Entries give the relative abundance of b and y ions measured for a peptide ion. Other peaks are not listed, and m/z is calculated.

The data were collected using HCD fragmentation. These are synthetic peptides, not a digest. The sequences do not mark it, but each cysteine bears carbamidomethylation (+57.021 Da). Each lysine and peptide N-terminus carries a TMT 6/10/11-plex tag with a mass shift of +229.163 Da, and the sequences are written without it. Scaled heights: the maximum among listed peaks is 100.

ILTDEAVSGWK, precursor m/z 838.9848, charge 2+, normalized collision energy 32
343.254   100 b1;
376.276   61 y1;
456.338   62 b2;
557.386   23 b3;
562.355   23 y2;
619.377   45 y3;
672.413   87 b4;
706.409   89 y4;
801.456   47 b5;
805.477   34 y5;
872.493   55 b6;
876.514   40 y6;
971.561   51 b7;
1005.557   59 y7;
1058.593   21 b8;
1115.615   17 b9;
1120.584   29 y8;
1221.631   53 y9;
1301.694   11 b10;
1334.715   65 y10

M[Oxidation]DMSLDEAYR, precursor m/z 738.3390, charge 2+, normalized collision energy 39
175.119   78 y1;
338.182   7 y2;
409.219   44 y3;
492.233   5 b2;
538.262   100 y4;
623.273   2 b3;
653.289   7 y5;
710.305   7 b4;
766.373   10 y6;
853.405   12 y7;
938.416   5 b6;
984.445   22 y8;
1067.459   2 b7;
1099.472   10 y9

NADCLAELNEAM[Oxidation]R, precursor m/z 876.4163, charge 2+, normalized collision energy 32
175.119   32 y1;
322.154   1 y2;
344.213   39 b1;
393.191   11 y3;
415.250   22 b2;
522.234   2 y4;
530.277   100 b3;
636.277   3 y5;
690.308   25 b4;
749.361   9 y6;
803.392   30 b5;
874.429   36 b6;
878.404   4 y7;
949.441   7 y8;
1003.472   56 b7;
1062.525   4 y9;
1116.556   23 b8;
1222.555   15 y10;
1230.599   15 b9;
1337.582   4 y11;
1359.641   20 b10;
1408.620   4 y12;
1430.678   9 b11;
1577.714   3 b12

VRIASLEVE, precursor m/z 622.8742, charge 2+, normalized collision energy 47
148.060   100 y1;
247.129   32 y2;
329.239   45 b1;
335.234   11 b4 2+;
378.750   93 b5 2+;
435.292   36 b6 2+;
485.340   39 b2;
499.813   77 b7 2+;
598.424   9 b3;
669.461   16 b4;
756.493   66 b5;
869.577   38 b6;
998.620   39 b7

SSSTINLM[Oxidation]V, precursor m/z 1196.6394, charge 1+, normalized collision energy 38
265.122   4 y2;
317.202   20 b1;
404.234   22 b2;
491.266   41 b3;
592.314   100 b4;
705.398   49 b5;
819.441   89 b6;
932.525   22 b7

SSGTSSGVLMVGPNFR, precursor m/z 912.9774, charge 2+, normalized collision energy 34
175.119   63 y1;
317.202   87 b1;
322.187   19 y2;
404.234   44 b2;
436.230   2 y3;
461.256   29 b3;
533.283   28 y4;
562.303   38 b4;
590.305   84 y5;
649.335   27 b5;
689.373   37 y6;
736.367   24 b6;
793.389   49 b7;
820.413   36 y7;
892.457   100 b8;
933.497   38 y8;
1005.541   82 b9;
1032.566   8 y9;
1089.587   26 y10;
1136.582   69 b10;
1176.619   24 y11;
1235.650   50 b11;
1263.651   29 y12;
1292.672   23 b12;
1364.699   11 y13;
1421.721   21 y14;
1503.767   4 b14;
1508.753   31 y15;
1650.836   11 b15

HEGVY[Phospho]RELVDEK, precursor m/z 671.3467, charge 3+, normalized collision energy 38
277.150   3 b3 2+;
367.229   34 b1;
376.276   38 y1;
448.199   7 b5 2+;
496.272   33 b2;
505.318   100 y2;
526.250   16 b6 2+;
553.293   8 b3;
559.324   4 y7 2+;
590.771   20 b7 2+;
620.345   65 y3;
647.313   26 b8 2+;
652.362   14 b4;
680.839   3 y8 2+;
696.847   18 b9 2+;
719.414   39 y4;
730.373   4 y9 2+;
754.361   67 b10 2+;
758.884   47 y10 2+;
818.882   10 b11 2+;
823.405   17 y11 2+;
832.498   15 y5;
895.391   4 b5;
961.540   8 y6;
1360.671   2 y8

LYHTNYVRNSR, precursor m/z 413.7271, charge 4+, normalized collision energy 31
175.119   32 y1;
262.151   4 y2;
266.651   1 y4 2+;
316.185   2 y5 2+;
322.192   14 b3 2+;
343.254   46 b1;
372.716   5 b4 2+;
376.194   8 y3;
382.864   6 y9 3+;
397.717   18 y6 2+;
429.737   6 b5 2+;
454.738   41 y7 2+;
493.263   7 b10 3+;
505.262   100 y8 2+;
506.318   71 b2;
511.269   4 b6 2+;
573.792   11 y9 2+;
643.377   4 b3;
655.323   5 y10 2+

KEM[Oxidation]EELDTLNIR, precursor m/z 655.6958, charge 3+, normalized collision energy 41
175.119   74 y1;
288.203   12 y2;
294.218   16 b1 2+;
358.739   39 b2 2+;
402.246   10 y3;
432.257   2 b3 2+;
496.778   3 b4 2+;
561.299   6 b5 2+;
587.428   4 b1;
616.378   100 y5;
617.841   4 b6 2+;
675.355   17 b7 2+;
716.471   3 b2;
725.879   6 b8 2+;
731.405   20 y6;
844.489   20 y7;
973.531   14 y8;
1102.574   11 y9

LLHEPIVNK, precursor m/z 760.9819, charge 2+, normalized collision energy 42
343.254   100 b1;
361.724   2 b4 2+;
376.276   25 y1;
410.250   3 b5 2+;
456.338   64 b2;
490.319   32 y2;
589.387   23 y3;
593.397   32 b3;
702.471   5 y4;
722.440   26 b4;
799.524   50 y5;
819.493   4 b5;
928.567   6 y6;
932.577   3 b6;
1031.645   1 b7;
1065.625   3 y7;
1178.709   1 y8

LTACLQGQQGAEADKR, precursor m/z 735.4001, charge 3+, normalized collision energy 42
175.119   33 y1;
266.692   82 y2 2+;
324.206   1 y3 2+;
343.254   44 b1;
359.724   4 y4 2+;
424.245   2 y5 2+;
444.302   39 b2;
459.764   2 y6 2+;
488.275   3 y7 2+;
515.339   79 b3;
532.377   90 y2;
552.304   2 y8 2+;
616.333   2 y9 2+;
644.844   6 y10 2+;
675.370   100 b4;
708.873   3 y11 2+;
718.441   10 y4;
765.415   2 y12 2+;
788.454   32 b5;
845.431   3 y13 2+;
847.484   4 y5;
880.949   2 y14 2+;
916.512   20 b6;
918.521   6 y6;
931.473   5 y15 2+;
973.534   11 b7;
975.542   18 y7;
1101.592   6 b8;
1103.601   6 y8;
1229.651   2 b9;
1231.659   2 y9;
1286.672   1 b10;
1288.681   12 y10;
1416.739   3 y11;
1529.823   2 y12;
1672.816   2 b14

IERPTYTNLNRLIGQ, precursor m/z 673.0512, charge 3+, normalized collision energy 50
147.076   26 y1;
204.098   18 y2;
314.703   11 b3 2+;
317.182   4 y3;
343.254   100 b1;
413.753   5 b5 2+;
472.297   85 b2;
495.285   11 b6 2+;
545.808   22 b7 2+;
586.367   30 y5;
602.830   74 b8 2+;
628.398   6 b3;
659.372   15 b9 2+;
700.410   12 y6;
716.393   19 b10 2+;
813.494   9 y7;
927.537   11 y8;
1028.585   12 y9;
1191.648   5 y10;
1204.652   8 b8;
1292.696   6 y11;
1389.749   6 y12